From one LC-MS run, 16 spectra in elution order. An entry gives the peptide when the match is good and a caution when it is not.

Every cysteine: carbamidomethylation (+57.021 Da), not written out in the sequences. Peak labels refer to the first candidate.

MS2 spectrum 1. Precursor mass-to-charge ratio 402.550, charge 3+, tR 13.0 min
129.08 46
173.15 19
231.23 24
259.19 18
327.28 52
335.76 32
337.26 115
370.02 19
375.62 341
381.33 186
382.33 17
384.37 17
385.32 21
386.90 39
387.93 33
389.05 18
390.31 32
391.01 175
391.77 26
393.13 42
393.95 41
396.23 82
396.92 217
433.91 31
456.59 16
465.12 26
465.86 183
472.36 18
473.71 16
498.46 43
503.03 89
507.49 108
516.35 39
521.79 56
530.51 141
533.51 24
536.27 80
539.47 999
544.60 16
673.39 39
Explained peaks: 129.08 y(1)-18; 335.76 b(6)^2; 337.26 y(5)^2; 386.90 y(6)^2; 396.92 precursor-18^3; 465.86 y(8)^2; 530.51 b(9)^2 or y(9)-18^2; 536.27 y(4); 539.47 y(9)^2; 673.39 y(5)
Proposed sequence: KFGTVHEM[Oxidation]IK, very high, 99%
PTMs: oxidation on M8
Backbone bonds with an ion: 5 of 9
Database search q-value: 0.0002
Species: Staphylococcus aureus
Measured neutral mass: 1204.628 Da
Residues the ladder does not order: G3-T4, E7-K10

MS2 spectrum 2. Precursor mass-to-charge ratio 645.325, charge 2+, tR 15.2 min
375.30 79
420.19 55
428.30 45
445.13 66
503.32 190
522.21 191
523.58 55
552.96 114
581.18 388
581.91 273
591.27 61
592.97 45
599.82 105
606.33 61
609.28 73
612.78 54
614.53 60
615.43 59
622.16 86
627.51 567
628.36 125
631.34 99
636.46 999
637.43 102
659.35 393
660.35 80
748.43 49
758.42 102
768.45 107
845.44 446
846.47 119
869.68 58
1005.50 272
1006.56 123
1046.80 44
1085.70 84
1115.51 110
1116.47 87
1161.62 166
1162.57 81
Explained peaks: 375.30 y(3); 428.30 b(4)-17; 445.13 b(4); 503.32 y(8)^2; 522.21 y(4); 552.96 y(9)^2; 581.18 y(10)^2; 631.34 b(6); 636.46 precursor-18^2; 659.35 y(5); 660.35 y(5) M+1; 758.42 y(6); 768.45 b(7); 845.44 y(7); 846.47 y(7) M+1; 1005.50 y(8); 1006.56 y(8) M+1; 1115.51 b(10); 1116.47 b(10) M+1; 1161.62 y(10); 1162.57 y(10) M+1
Proposed sequence: KGVCSVHFAER, very high, 99%
PTMs: only the fixed ones
Backbone bonds with an ion: 9 of 10
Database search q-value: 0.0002
Species: Staphylococcus aureus
Measured neutral mass: 1288.635 Da
Residues the ladder does not order: A9-E10

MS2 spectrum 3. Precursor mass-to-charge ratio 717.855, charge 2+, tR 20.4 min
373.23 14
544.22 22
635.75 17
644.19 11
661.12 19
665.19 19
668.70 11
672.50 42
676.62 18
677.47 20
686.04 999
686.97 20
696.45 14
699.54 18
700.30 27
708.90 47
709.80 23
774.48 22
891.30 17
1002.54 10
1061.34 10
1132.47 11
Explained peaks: 544.22 y(4); 708.90 precursor-18^2; 774.48 y(6); 891.30 b(7); 1132.47 b(9)
Proposed sequence: M[Oxidation]REVETELQQR, high, 90%
PTMs: oxidation on M1
Backbone bonds with an ion: 3 of 10
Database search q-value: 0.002
Species: Staphylococcus aureus
Measured neutral mass: 1433.695 Da
Residues the ladder does not order: M1-E5, T6-E7, L8-Q9, Q10-R11

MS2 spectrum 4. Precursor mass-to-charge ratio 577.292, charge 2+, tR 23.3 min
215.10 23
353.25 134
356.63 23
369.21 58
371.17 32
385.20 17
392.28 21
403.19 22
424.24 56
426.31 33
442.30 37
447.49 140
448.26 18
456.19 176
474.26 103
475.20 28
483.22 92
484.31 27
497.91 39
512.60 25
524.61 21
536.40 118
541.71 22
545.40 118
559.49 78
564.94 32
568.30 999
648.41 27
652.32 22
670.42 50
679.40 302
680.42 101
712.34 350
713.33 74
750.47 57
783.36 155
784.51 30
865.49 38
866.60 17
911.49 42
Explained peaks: 215.10 a(2); 353.25 b(3)-18; 356.63 y(6)^2; 369.21 y(3); 371.17 b(3); 392.28 y(7)^2; 424.24 b(4)-18; 442.30 b(4); 456.19 y(8)^2; 568.30 precursor-18^2; 712.34 y(6); 713.33 y(6) M+1; 783.36 y(7); 784.51 y(7) M+1; 911.49 y(8)
Proposed sequence: EIQAPM[Oxidation]VGHR, very high, 98%
PTMs: oxidation on M6
Backbone bonds with an ion: 4 of 9
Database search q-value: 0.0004
Species: Staphylococcus aureus
Measured neutral mass: 1152.569 Da
Residues the ladder does not order: E1-I2, P5-V7, G8-R10

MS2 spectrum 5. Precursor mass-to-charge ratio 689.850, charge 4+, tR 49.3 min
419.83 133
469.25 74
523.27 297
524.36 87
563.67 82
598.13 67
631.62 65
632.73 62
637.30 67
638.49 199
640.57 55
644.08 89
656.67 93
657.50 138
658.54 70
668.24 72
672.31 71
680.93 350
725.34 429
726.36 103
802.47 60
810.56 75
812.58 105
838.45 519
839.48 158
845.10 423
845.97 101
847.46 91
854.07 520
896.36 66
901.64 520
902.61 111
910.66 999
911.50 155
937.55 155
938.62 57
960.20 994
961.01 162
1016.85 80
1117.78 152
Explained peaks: 419.83 y(8)^2; 469.25 y(9)^2; 523.27 y(5); 524.36 y(5) M+1; 638.49 y(6); 725.34 y(7); 726.36 y(7) M+1; 810.56 b(14)^2; 812.58 y(22)^3; 838.45 y(8); 839.48 y(8) M+1; 845.10 b(15)-18^2; 847.46 b(23)^3; 854.07 b(15)^2; 901.64 b(16)-18^2; 910.66 b(16)^2; 937.55 y(9); 938.62 y(9) M+1; 960.20 b(17)^2; 1117.78 b(20)^2
Proposed sequence: ALHHNPVTFSRDEDSIVISDPHAAK, high, 90%
PTMs: none
Backbone bonds with an ion: 9 of 24
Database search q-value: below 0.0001
Species: Staphylococcus aureus
Measured neutral mass: 2755.371 Da
Residues the ladder does not order: A1-H3, H4-D14, P21-A23, A24-K25

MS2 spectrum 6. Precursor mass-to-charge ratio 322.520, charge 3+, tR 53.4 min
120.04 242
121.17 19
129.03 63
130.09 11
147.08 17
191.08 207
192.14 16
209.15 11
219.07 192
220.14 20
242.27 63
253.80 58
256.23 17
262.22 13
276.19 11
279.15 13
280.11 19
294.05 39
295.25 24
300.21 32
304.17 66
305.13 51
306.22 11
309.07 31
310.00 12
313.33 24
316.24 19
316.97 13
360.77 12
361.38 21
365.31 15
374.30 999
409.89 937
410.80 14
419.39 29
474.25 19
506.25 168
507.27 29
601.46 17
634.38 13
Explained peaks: 120.04 imm. F; 129.03 y(1)-18; 191.08 a(2); 219.07 b(2); 253.80 y(4)^2; 304.17 a(3); 374.30 y(6)^2; 409.89 y(7)^2; 506.25 y(4); 507.27 y(4) M+1
Proposed sequence: FALKPFDK, very high, 99%
PTMs: none
Backbone bonds with an ion: 3 of 7
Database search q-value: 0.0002
Species: Staphylococcus aureus
Measured neutral mass: 964.538 Da
Residues the ladder does not order: L3-K4, P5-K8

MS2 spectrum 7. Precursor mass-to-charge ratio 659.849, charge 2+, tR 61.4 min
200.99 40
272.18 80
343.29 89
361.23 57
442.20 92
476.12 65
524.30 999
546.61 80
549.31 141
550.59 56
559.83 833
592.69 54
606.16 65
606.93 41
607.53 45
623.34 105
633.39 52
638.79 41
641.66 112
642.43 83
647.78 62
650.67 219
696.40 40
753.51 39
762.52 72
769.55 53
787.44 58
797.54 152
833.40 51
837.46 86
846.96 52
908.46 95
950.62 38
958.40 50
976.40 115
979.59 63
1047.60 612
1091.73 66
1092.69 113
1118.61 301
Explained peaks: 272.18 b(3); 343.29 y(3); 442.20 y(4); 524.30 y(9)^2; 559.83 y(10)^2; 607.53 y(11)-18^2; 633.39 a(6); 650.67 precursor-18^2; 762.52 b(7); 769.55 y(7)-18; 787.44 y(7); 950.62 y(8); 958.40 b(9)-18; 976.40 b(9); 1047.60 y(9); 1118.61 y(10)
Proposed sequence: SIAPYETDVPVK, very high, 99%
PTMs: none
Backbone bonds with an ion: 7 of 11
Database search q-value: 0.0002
Species: Staphylococcus aureus
Measured neutral mass: 1317.683 Da
Residues the ladder does not order: S1-I2, E6-T7, P10-K12

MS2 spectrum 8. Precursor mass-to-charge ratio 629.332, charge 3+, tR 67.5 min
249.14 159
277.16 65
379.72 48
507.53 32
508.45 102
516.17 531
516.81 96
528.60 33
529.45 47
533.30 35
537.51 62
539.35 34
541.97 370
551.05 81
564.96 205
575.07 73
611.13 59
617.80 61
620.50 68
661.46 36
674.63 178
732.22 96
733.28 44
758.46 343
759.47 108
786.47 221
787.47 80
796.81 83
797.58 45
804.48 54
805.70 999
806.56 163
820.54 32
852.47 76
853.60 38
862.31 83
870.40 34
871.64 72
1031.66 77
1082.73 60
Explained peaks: 249.14 a(2); 277.16 b(2); 379.72 y(7)^2; 508.45 b(8)^2; 537.51 y(14)^3; 539.35 b(4); 541.97 y(10)^2; 564.96 b(9)^2; 661.46 y(6); 674.63 y(12)^2; 732.22 y(13)^2; 758.46 y(7); 759.47 y(7) M+1; 786.47 b(6)-18; 787.47 b(6)-18 M+1; 796.81 y(14)-18^2 or y(14)-17^2; 804.48 b(6); 805.70 y(14)^2; 862.31 y(15)^2; 870.40 b(15)^2; 871.64 y(8); 1082.73 y(10)
Proposed sequence: YLFDKHPNLPEGNLTK, very high, 99%
PTMs: none
Backbone bonds with an ion: 9 of 15
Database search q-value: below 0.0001
Species: Staphylococcus aureus
Measured neutral mass: 1884.974 Da
Residues the ladder does not order: K5-H6, P7-N8, E11-T15

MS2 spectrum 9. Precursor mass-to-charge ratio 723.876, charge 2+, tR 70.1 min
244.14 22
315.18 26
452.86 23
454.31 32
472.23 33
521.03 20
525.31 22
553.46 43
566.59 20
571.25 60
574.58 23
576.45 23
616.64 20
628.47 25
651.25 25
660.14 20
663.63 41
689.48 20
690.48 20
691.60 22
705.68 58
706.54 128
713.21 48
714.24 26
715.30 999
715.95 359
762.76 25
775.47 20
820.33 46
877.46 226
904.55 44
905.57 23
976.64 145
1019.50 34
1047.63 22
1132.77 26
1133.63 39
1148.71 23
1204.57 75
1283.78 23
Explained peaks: 315.18 b(3); 452.86 y(7)^2; 525.31 b(5)-18; 616.64 y(10)^2; 715.30 precursor-18^2; 775.47 y(6); 904.55 y(7); 905.57 y(7) M+1; 1019.50 y(8); 1132.77 y(9); 1283.78 b(11)-17
Proposed sequence: QSVLDEIRETEK, very high, 99%
PTMs: none
Backbone bonds with an ion: 5 of 11
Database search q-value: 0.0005
Species: Staphylococcus aureus
Measured neutral mass: 1445.737 Da
Residues the ladder does not order: Q1-S2, I7-K12

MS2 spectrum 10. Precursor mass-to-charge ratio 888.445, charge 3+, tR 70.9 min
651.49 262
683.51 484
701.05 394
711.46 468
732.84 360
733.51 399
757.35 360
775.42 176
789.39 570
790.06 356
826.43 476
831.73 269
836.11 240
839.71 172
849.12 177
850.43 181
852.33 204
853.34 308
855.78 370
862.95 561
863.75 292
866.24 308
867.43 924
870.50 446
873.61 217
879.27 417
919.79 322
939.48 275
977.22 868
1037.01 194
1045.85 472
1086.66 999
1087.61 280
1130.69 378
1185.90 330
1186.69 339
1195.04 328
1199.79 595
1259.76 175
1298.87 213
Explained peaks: 683.51 b(11)^2; 711.46 y(6) or b(6); 732.84 b(12)^2; 789.39 b(13)^2; 826.43 y(7); 839.71 y(21)^3; 862.95 b(14)^2; 919.79 b(15)^2; 939.48 y(8); 977.22 y(16)^2 or b(16)^2; 1045.85 y(17)^2; 1086.66 y(9); 1087.61 y(9) M+1; 1130.69 y(19)^2; 1185.90 b(20)^2; 1195.04 y(20)^2; 1199.79 y(10); 1298.87 y(11)
Proposed sequence: M[Oxidation]KQGIHPEYHQVIFLDTTTNFK, very high, 99%
PTMs: oxidation on M1
Backbone bonds with an ion: 10 of 21
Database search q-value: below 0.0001
Species: Staphylococcus aureus
Measured neutral mass: 2662.313 Da
Residues the ladder does not order: G4-I5, H6-Q11, D16-N20, F21-K22

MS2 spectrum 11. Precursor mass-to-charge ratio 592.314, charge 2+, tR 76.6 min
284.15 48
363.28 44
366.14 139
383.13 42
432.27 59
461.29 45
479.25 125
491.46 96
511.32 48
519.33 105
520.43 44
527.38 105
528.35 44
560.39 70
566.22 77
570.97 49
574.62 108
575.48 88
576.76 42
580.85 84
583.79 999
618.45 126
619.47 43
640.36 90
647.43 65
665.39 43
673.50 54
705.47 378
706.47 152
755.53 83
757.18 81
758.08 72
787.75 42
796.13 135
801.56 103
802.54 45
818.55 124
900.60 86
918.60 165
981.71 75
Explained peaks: 366.14 b(3); 432.27 y(4); 461.29 b(4)-18; 479.25 b(4); 491.46 y(9)^2; 519.33 y(5); 520.43 y(5) M+1; 566.22 b(5); 618.45 y(6); 619.47 y(6) M+1; 647.43 b(6)-18; 665.39 b(6); 705.47 y(7); 706.47 y(7) M+1; 801.56 y(8)-17; 802.54 y(8)-17 M+1; 818.55 y(8); 981.71 y(9)
Proposed sequence: SDYLSVSALTK, very high, 99%
PTMs: none
Backbone bonds with an ion: 6 of 10
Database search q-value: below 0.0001
Species: Staphylococcus aureus
Measured neutral mass: 1182.613 Da
Residues the ladder does not order: S1-D2, A8-K11

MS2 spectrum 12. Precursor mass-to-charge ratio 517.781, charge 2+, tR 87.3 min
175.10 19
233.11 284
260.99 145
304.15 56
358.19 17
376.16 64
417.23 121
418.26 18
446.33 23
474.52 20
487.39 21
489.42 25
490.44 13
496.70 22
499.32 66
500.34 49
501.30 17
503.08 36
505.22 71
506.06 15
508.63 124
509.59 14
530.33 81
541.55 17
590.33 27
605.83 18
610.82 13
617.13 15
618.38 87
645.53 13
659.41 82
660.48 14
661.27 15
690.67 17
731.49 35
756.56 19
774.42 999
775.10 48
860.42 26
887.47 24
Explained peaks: 175.10 y(1); 233.11 a(2); 260.99 b(2); 304.15 y(2); 376.16 b(3); 417.23 y(3); 418.26 y(3) M+1; 505.22 b(4); 506.06 b(4) M+1; 508.63 precursor-18^2; 530.33 y(4); 590.33 a(5); 618.38 b(5); 659.41 y(5); 660.48 y(5) M+1; 731.49 b(6); 774.42 y(6); 860.42 b(7); 887.47 y(7)
Proposed sequence: FIDELIER, very high, 99%
PTMs: none
Backbone bonds with an ion: 7 of 7
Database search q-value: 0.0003
Species: Staphylococcus aureus
Measured neutral mass: 1033.547 Da
Residues the ladder does not order: none

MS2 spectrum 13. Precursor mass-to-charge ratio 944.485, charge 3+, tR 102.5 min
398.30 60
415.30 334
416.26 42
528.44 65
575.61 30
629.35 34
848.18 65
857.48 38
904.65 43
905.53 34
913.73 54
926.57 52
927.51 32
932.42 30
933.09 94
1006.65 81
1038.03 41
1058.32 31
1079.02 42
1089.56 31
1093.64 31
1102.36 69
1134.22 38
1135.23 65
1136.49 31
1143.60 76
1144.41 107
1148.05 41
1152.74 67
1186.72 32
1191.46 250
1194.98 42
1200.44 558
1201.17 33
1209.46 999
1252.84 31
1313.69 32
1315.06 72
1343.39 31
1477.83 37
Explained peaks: 398.30 y(4)-17; 415.30 y(4); 416.26 y(4) M+1; 528.44 y(5); 629.35 y(6); 848.18 b(16)-18^2; 904.65 b(17)-18^2; 913.73 b(17)^2; 1006.65 y(9); 1102.36 b(20)^2; 1152.74 b(21)^2; 1200.44 b(22)-18^2; 1209.46 b(22)^2; 1315.06 b(24)^2
Proposed sequence: EIANQVLDTKAETVEALM[Oxidation]ETTLPNGK, low, 60%; alternatively something unlisted, low, 40%
Measured neutral mass: 2830.433 Da

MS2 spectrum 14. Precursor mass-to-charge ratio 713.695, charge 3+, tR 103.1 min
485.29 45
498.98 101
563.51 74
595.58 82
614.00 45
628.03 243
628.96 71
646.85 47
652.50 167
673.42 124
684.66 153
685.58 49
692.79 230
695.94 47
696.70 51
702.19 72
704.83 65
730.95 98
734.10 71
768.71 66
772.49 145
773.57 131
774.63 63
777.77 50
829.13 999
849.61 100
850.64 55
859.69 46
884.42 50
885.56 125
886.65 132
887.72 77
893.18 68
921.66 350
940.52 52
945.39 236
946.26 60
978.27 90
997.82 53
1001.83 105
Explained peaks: 498.98 b(8)^2 or y(8)-18^2; 628.03 b(10)^2; 673.42 y(5); 684.66 b(11)^2; 734.10 b(12)^2; 772.49 y(6); 849.61 b(7); 850.64 b(7) M+1; 885.56 y(7); 940.52 b(15)^2; 945.39 y(15)^2; 1001.83 y(16)^2
Proposed sequence: HIDRDVIM[Oxidation]EELVSYYLK, very high, 99%
PTMs: oxidation on M8
Backbone bonds with an ion: 7 of 16
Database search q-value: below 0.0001
Species: Staphylococcus aureus
Measured neutral mass: 2138.063 Da
Residues the ladder does not order: D3-I7, M8-E10, S13-Y15, L16-K17

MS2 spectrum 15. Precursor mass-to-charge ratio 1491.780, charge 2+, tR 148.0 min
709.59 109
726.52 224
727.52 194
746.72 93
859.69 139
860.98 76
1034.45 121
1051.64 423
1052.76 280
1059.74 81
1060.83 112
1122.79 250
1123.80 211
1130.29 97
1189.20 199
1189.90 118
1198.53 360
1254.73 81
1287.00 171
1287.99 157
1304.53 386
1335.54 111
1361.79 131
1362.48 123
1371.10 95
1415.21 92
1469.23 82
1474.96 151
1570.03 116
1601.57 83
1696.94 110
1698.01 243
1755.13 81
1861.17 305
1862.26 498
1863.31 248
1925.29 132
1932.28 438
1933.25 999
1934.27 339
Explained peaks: 709.59 b(6)-17; 726.52 b(6); 746.72 y(7); 859.69 y(8); 1051.64 b(9); 1052.76 b(9) M+1; 1059.74 y(10); 1122.79 b(10); 1123.80 b(10) M+1; 1287.00 y(13); 1287.99 y(13) M+1; 1696.94 b(15); 1861.17 y(18); 1932.28 y(19)
Proposed sequence: NFDVIHPLDAPYDAQGGLSILFGNIAPK, high, 90%
PTMs: none
Backbone bonds with an ion: 7 of 27
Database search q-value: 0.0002
Species: Staphylococcus aureus
Measured neutral mass: 2981.545 Da
Residues the ladder does not order: N1-H6, P7-D9, P11-Q15, G16-L18, S19-I20, F22-K28

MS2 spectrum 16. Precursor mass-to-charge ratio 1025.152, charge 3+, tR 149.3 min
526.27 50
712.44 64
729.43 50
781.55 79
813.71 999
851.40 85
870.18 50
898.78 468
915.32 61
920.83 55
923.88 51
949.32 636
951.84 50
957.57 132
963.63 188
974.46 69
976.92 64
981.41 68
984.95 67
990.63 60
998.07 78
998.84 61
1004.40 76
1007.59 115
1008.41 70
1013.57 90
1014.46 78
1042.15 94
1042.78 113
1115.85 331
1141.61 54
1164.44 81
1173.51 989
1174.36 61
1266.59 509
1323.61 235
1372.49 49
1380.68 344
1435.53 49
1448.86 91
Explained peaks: 526.27 b(5)-17; 729.43 b(6); 813.71 y(14)^2; 851.40 y(7); 870.18 y(15)^2; 898.78 y(16)^2; 949.32 y(17)^2; 957.57 y(24)-18^3 or y(24)-17^3; 963.63 y(24)^3 or a(8); 974.46 b(8)-17; 1042.15 y(18)^2; 1115.85 y(19)^2; 1164.44 y(20)-18^2 or y(20)-17^2; 1173.51 y(20)^2; 1266.59 y(21)^2 or b(22)-18^2; 1323.61 y(22)^2; 1448.86 b(12)
Proposed sequence: DAQNNWDFWTGLPEALHQVTILM[Oxidation]SDR, high, 90%
PTMs: oxidation on M23
Backbone bonds with an ion: 9 of 25
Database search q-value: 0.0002
Measured neutral mass: 3072.434 Da
Residues the ladder does not order: D1-N4, N5-W6, P13-V19, T20-R26

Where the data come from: Sample organism: Staphylococcus aureus subsp. aureus str. Newman. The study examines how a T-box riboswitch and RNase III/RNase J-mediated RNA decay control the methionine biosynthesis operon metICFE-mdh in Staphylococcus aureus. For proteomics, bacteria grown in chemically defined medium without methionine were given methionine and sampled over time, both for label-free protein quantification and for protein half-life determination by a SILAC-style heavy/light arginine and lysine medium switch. Recorded for this sample: strain: Newman; material: cells; medium: chemically defined medium without methionine; treatment: methionine addition after methionine deprivation; dose: 10 mM methionine; time: 60 min after methionine addition; method: Orbitrap Elite, label-free. Proteins were subjected to digestion with trypsin. The data were collected using CID fragmentation. Fragment tolerance: 0.5 m/z.